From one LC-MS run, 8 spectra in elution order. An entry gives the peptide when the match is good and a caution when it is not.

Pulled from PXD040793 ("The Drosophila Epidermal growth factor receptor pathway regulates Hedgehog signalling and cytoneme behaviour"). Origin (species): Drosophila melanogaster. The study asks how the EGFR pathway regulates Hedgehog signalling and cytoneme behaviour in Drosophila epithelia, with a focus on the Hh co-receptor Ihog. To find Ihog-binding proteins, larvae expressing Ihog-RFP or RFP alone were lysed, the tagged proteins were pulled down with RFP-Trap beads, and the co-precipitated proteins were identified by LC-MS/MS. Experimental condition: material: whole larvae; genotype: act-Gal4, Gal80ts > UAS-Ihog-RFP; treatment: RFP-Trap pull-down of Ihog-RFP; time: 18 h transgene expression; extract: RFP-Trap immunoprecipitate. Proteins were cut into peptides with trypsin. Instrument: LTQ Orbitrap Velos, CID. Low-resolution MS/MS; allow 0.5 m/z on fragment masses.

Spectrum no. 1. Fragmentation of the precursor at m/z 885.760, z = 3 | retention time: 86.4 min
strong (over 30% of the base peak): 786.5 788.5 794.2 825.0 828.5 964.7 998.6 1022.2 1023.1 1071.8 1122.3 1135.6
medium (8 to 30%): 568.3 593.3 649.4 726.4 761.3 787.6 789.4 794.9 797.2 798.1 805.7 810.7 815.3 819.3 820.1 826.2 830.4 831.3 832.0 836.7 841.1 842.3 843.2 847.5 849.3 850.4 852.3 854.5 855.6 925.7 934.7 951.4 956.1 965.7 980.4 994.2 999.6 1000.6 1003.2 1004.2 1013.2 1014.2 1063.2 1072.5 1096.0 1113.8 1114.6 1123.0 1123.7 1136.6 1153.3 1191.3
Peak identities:
| m/z | ion |
|---|---|
| 649.4 | y5 |
| 786.5 | y6 |
| 998.6 | y8 |
| 1135.6 | y9 |
| 843.2 | y14++ |
| 964.7 | y17++ |
| 1022.2 | y18++ |
| 1071.8 | y19++ |
| 1122.3 | y20++ |
| 794.2 | y21+++ |
| 726.4 | b7 |
| 828.5 | b16++ |
| 934.7 | b18++ |
| 1003.2 | b19++ |
| 1096.0 | b20++ |
| 1153.3 | b21++ |
| 593.3 | b6-H2O |
| 1136.6 | y9 iso1 |
Ranking:
  GSEHTVDGVSYSGELHLVHWNTTK with an M+2 precursor [0.99]
Species: Drosophila melanogaster; Order taken from the database: G1-E3, G8-S10, Y11-L15, L17-V18, T22-K24

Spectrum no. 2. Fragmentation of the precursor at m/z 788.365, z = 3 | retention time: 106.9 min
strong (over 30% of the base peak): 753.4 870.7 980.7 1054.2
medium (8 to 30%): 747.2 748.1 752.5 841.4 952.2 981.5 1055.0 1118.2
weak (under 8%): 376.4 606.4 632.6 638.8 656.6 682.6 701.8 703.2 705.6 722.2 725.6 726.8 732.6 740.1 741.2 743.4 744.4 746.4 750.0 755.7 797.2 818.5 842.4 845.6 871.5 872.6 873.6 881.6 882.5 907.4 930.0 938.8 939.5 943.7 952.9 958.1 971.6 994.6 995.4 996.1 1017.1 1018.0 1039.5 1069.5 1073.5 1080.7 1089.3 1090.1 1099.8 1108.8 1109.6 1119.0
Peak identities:
| m/z | ion |
|---|---|
| 841.4 | y7 |
| 1069.5 | y9 |
| 732.6 | y12++ |
| 870.7 | y14++ |
| 952.2 | y15++ |
| 980.7 | y16++ |
| 1054.2 | y17++ |
| 1118.2 | y19++ |
| 958.1 | b17++ |
| 1073.5 | b19++ |
| 842.4 | y7 iso1 |
Ranking:
  GAGAFGYFEVTH(cam)DITQYC(cam)AAK [0.70]
  GAGAFGYFEVTHD(cam)ITQYC(cam)AAK [0.15]
Localization is not certain.
Species: Drosophila melanogaster

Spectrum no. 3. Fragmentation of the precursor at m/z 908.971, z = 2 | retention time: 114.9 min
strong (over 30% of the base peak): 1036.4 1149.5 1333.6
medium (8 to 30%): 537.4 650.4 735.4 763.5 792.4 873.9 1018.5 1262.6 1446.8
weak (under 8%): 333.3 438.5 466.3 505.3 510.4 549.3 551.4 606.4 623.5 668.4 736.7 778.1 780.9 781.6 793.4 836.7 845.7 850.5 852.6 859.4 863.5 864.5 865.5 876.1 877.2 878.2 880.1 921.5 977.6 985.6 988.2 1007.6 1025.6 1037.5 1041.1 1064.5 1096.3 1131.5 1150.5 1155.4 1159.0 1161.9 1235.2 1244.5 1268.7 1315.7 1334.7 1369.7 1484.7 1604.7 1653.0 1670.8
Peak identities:
| m/z | ion |
|---|---|
| 333.3 | y2 |
| 549.3 | y4 |
| 735.4 | y5 |
| 792.4 | y6 |
| 921.5 | y7 |
| 1036.4 | y8 |
| 1149.5 | y9 |
| 1262.6 | y10 |
| 1333.6 | y11 |
| 1446.8 | y12 |
| 1604.7 | y14 |
| 859.4 | y15++ |
| 668.4 | b7 |
| 781.6 | b8 |
| 1025.6 | b10 |
| 1268.7 | b12 |
| 1369.7 | b13 |
| 1484.7 | b14 |
| 1670.8 | b15 |
| 1018.5 | y8-H2O |
| 1131.5 | y9-H2O |
| 1244.5 | y10-H2O |
| 1315.7 | y11-H2O |
| 466.3 | b5-H2O |
| 537.4 | b6-H2O |
| 650.4 | b7-H2O |
| 763.5 | b8-H2O |
| 1007.6 | b10-H2O |
| 1653.0 | b15-H2O |
| 793.4 | y6 iso1 |
| 1037.5 | y8 iso1 |
| 1150.5 | y9 iso1 |
| 1334.7 | y11 iso1 |
Ranking:
  VLGTIALIDEGE(cam)TDWK [0.70]

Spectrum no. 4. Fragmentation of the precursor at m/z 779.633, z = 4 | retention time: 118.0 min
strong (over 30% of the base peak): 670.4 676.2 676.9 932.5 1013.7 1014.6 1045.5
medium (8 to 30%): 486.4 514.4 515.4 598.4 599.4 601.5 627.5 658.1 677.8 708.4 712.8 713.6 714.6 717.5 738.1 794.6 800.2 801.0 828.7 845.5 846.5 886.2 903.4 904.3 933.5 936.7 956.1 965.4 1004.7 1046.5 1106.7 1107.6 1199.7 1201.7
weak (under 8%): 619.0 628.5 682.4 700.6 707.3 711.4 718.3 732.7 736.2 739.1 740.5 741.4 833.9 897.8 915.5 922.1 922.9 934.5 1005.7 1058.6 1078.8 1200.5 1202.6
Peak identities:
| m/z | ion |
|---|---|
| 598.4 | y5 |
| 711.4 | y6 |
| 828.7 | y14++ |
| 886.2 | y15++ |
| 936.7 | y16++ |
| 965.4 | y17++ |
| 1013.7 | y18++ |
| 676.2 | y18+++ |
| 1106.7 | y20++ |
| 738.1 | y20+++ |
| 1199.7 | y21++ |
| 903.4 | y24+++ |
| 800.2 | y21+++ or y13++ |
| 956.1 | y26+++ or y17-H2O++ |
Ranking:
  YSTGPIVWGEPGTN(deam)GQHAFYQLIHQGTR [0.70]
  YSTGPIVWGEPGTNGQ(deam)HAFYQLIHQGTR [0.10]
  YSTGPIVWGEPGTNGQHAFYQ(deam)LIHQGTR [0.10]
Localization is not certain.
Species: Drosophila melanogaster

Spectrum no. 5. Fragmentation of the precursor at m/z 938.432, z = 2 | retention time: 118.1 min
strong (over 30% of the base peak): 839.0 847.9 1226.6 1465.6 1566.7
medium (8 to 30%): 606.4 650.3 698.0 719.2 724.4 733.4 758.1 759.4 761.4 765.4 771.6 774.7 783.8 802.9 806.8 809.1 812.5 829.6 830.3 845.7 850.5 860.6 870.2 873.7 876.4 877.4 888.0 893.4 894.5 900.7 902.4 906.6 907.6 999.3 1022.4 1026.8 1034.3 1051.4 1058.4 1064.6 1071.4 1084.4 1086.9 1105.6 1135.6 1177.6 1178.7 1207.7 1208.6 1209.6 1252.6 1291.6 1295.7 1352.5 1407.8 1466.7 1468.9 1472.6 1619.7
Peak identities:
| m/z | ion |
|---|---|
| 877.4 | y7 |
| 1105.6 | y9 |
| 1252.6 | y10 |
| 1472.6 | y12 |
| 1619.7 | y13 |
| 1352.5 | b13 |
| 1465.6 | b14 |
| 1566.7 | b15 |
| 847.9 | b16++ |
| 839.0 | b16-H2O++ |
| 1209.6 | a12 |
| 1466.7 | b14 iso1 |
Ranking:
  GAGAFGYFEVTHDITQY [0.99]
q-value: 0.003; Species: Drosophila melanogaster; Order taken from the database: G1-A4, G6-Y7, E9-V10, T11-D13

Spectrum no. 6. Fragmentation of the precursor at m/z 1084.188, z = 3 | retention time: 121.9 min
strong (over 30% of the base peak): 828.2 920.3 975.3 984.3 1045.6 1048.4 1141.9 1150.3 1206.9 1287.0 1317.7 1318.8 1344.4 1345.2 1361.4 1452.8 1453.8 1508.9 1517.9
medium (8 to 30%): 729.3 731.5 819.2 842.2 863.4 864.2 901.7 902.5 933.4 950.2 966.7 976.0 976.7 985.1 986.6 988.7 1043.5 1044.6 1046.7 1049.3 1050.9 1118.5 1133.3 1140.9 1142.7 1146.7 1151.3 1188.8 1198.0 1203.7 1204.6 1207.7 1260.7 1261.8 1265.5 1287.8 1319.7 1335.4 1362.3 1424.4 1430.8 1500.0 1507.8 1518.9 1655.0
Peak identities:
| m/z | ion |
|---|---|
| 731.5 | y7 |
| 988.7 | y10 |
| 1045.6 | y11 |
| 1146.7 | y12 |
| 1203.7 | y13 |
| 1260.7 | y14 |
| 1317.7 | y15 |
| 1430.8 | y16 |
| 1517.9 | y17 |
| 1655.0 | y18 |
| 828.2 | y18++ |
| 863.4 | y19++ |
| 920.3 | y20++ |
| 984.3 | y21++ |
| 1150.3 | y24++ |
| 1206.9 | y25++ |
| 1287.0 | y26++ |
| 1344.4 | y27++ |
| 1424.4 | y28++ |
| 1452.8 | y29++ |
| 1508.9 | b30++ |
| 1335.4 | y27-H2O++ |
| 1118.5 | b10-H2O |
| 1265.5 | b11-H2O |
| 986.6 | b18-H2O++ |
| 1043.5 | b20-H2O++ |
| 901.7 | y9 or b16-H2O++ |
| 1046.7 | y11 iso1 |
| 1204.6 | y13 iso1 |
| 1261.8 | y14 iso1 |
| 1318.8 | y15 iso1 |
| 1518.9 | y17 iso1 |
Ranking:
  ESEGC(cam)DC(cam)LQGFQLAHSLGGGTGSGLGTLLISK with an M+1 precursor [0.90]
Species: Drosophila melanogaster; Order taken from the database: E1-E3, Q9-F11, S23-L25, G26-I30, S31-K32

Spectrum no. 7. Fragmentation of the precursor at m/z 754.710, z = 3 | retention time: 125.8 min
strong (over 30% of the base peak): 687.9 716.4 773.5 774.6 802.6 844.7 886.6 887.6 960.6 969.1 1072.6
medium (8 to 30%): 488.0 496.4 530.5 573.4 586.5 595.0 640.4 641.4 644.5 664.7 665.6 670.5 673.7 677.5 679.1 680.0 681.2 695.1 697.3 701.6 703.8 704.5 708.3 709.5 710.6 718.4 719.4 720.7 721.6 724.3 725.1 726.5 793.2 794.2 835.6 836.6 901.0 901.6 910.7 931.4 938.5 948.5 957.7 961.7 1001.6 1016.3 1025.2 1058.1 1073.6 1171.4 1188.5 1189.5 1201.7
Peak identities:
| m/z | ion |
|---|---|
| 573.4 | y5 |
| 644.5 | y6 |
| 773.5 | y7 |
| 886.6 | y8 |
| 1072.6 | y9 |
| 1201.7 | y10 |
| 960.6 | y16++ |
| 1025.2 | y17++ |
| 716.4 | y18+++ |
| 931.4 | b8 |
| 530.5 | b9++ |
| 1188.5 | b10 |
| 595.0 | b10++ |
| 687.9 | b11++ |
| 844.7 | b14++ |
| 901.0 | b15++ |
| 957.7 | b16++ |
| 774.6 | y7 iso1 |
| 887.6 | y8 iso1 |
Ranking:
  NPEM(ox)DKEAQEWIEAIIAEK with an M+2 precursor [0.85]
Species: Drosophila melanogaster; Order taken from the database: M4-A8, A17-K19

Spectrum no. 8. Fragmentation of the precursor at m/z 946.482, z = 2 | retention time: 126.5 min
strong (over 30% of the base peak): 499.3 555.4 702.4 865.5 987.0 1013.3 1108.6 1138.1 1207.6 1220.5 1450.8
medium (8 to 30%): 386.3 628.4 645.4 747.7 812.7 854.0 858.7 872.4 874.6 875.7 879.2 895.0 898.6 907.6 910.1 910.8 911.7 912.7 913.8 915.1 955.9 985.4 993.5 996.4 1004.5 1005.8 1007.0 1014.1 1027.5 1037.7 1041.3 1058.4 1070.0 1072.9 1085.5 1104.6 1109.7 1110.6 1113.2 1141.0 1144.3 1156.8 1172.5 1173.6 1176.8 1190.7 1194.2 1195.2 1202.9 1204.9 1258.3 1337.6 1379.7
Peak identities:
| m/z | ion |
|---|---|
| 555.4 | y5 |
| 702.4 | y6 |
| 865.5 | y7 |
| 993.5 | y8 |
| 1108.6 | y9 |
| 1207.6 | y10 |
| 1379.7 | y11 |
| 1450.8 | y12 |
| 1027.5 | b9 |
| 1337.6 | b11 |
| 1172.5 | b10-H2O |
| 1173.6 | b10-NH3 |
| 1190.7 | y10-NH3 or b10 |
| 1109.7 | y9 iso1 |
Ranking:
  VNDIAD(cam)VDQYFPGLLR [0.70]